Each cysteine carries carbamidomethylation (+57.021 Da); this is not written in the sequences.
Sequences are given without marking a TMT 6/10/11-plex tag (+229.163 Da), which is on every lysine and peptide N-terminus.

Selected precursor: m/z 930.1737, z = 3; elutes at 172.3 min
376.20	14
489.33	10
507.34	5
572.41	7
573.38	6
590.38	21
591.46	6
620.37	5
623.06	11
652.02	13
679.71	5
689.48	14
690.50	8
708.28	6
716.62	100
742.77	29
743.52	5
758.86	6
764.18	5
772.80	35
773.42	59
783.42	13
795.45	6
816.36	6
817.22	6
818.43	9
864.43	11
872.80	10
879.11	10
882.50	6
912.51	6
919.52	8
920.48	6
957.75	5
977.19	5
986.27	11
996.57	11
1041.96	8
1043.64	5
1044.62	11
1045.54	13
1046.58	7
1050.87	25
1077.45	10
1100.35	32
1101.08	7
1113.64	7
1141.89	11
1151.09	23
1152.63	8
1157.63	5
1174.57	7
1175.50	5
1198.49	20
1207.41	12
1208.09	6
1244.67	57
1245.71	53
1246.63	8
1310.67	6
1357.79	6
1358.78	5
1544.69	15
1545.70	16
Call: EHSVISYEQELPDLTEVTLK
P(correct): 99%
PTMs: only the fixed ones
Backbone bonds with an ion: 14 of 19
From protein: Centrosome-associated protein ALMS1 (ALMS1, Q8TCU4)
Residues: 1855-1874
Residues whose order the peaks leave open: E1-I5, P12-D13
Peak assignments:
- 716.62: b10++
- 1244.67: y9
- 1245.71: y9 iso1
- 772.80: b11++
- 1100.35: b17++
- 1050.87: b16++
- 590.38: y3
- 1545.70: b11 iso1
- 1544.69: b11
- 376.20: y1
- 689.48: y4
- 652.02: b9++
- 1045.54: b7
- 1207.41: b19++
- 623.06: y9++
- 986.27: b15++
- 864.43: b6-H2O
- 872.80: y13++
- 879.11: b13++
- 489.33: y2
- 818.43: y5
- 919.52: y6
- 1041.96: b16-NH3++ or b16-H2O++
- 690.50: y4 iso1
- 572.41: y3-H2O
- 1046.58: b7 iso1
- 1174.57: b8
- 591.46: y3 iso1
- 795.45: b5
- 920.48: y6 iso1
- 882.50: b6
- 1357.79: y10
- 1175.50: b8 iso1
- 1358.78: y10 iso1

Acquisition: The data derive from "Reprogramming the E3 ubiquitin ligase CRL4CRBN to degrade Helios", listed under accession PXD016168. The sample was obtained from Homo sapiens. Sample details: run type: fraction series; strain: Jurkat; material: cells; health: T-cell acute lymphoblastic leukemia cell line; time: 4 hours; tmt channels: vehicle (DMSO) x3, ALV1 1 µM, ALV2 1 µM; fraction: 2. The sample was digested using trypsin. Instrument = Orbitrap Fusion Lumos; fragmentation = CID. Fragment m/z values are accurate only to about 0.5.